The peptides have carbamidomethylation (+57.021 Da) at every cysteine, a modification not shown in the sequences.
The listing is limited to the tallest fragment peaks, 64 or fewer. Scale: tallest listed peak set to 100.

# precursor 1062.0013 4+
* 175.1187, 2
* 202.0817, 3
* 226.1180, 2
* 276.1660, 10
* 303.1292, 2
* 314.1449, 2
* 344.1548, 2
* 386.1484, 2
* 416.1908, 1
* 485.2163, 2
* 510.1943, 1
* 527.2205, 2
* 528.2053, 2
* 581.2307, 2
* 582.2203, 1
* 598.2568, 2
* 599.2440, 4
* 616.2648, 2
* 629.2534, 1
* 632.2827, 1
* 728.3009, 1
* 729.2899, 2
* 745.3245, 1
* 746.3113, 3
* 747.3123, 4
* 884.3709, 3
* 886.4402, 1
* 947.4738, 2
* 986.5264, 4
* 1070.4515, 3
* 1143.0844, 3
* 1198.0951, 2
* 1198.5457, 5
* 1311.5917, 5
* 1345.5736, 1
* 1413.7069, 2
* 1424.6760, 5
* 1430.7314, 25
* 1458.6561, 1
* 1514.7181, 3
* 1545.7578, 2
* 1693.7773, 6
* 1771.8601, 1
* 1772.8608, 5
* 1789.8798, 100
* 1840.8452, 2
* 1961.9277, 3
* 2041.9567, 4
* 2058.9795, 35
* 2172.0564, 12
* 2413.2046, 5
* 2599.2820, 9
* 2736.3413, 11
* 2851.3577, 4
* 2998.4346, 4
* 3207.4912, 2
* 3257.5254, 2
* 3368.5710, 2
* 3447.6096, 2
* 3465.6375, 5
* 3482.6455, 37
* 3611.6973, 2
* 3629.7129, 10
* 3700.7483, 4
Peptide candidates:
1. SNTGGQAFPQCVFDHWQILPGDPFDNSSRPSQVVAETR (very strong, 99%)
Modifications: only the fixed ones; Monoisotopic mass: 4243.9770 Da; Mass error: -0.2 ppm; Share of listed intensity explained: 87%; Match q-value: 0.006; Measured neutral mass: 4243.976 Da; Stretches of unproven order: S1-N2, G4-Q6, P9-Q10, C11-V12, G21-D22, P23-F24, N26-R29, P30-E36
Ions assigned: 175.1187 -> y1 | 276.1660 -> y2 | 986.5264 -> y9 | 1430.7314 -> y13 | 1545.7578 -> y14 | 1789.8798 -> y16 | 1961.9277 -> y18 | 2058.9795 -> y19 | 2172.0564 -> y20 | 1143.0844 -> y21^2+ | 2413.2046 -> y22 | 2599.2820 -> y23 | 2736.3413 -> y24 | 2851.3577 -> y25 | 2998.4346 -> y26 | 3257.5254 -> y28 | 3482.6455 -> y30 | 3629.7129 -> y31 | 3700.7483 -> y32 | 202.0817 -> b2 | 303.1292 -> b3 | 616.2648 -> b7 | 1413.7069 -> y13-NH3 | 1771.8601 -> y16-H2O | 1772.8608 -> y16-NH3 | 886.4402 -> y16-H2O^2+ | 2041.9567 -> y19-NH3 | 1198.0951 -> y22-H2O^2+ | 3368.5710 -> y29-NH3 | 3465.6375 -> y30-NH3 | 3611.6973 -> y31-H2O | 527.2205 -> b6-H2O | 528.2053 -> b6-NH3 | 598.2568 -> b7-H2O | 599.2440 -> b7-NH3 | 745.3245 -> b8-H2O | 746.3113 -> b8-NH3 | 226.1180 -> internal-PQ | 314.1449 -> internal-GGQA | 344.1548 -> internal-TGGQ | 386.1484 -> internal-PQC | 485.2163 -> internal-PQCV | 629.2534 -> internal-PGDPFD | 632.2827 -> internal-PQCVF | 747.3123 -> internal-PQCVFD

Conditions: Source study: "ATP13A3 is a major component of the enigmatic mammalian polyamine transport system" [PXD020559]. organism=Cricetulus griseus. The sample: strain: CHO cells; material: cells; extract: membrane fraction. Enzyme: trypsin. What were the spectra measured on? Q Exactive HF. Where isotope peaks gave a fragment's charge, it was converted to its singly charged m/z.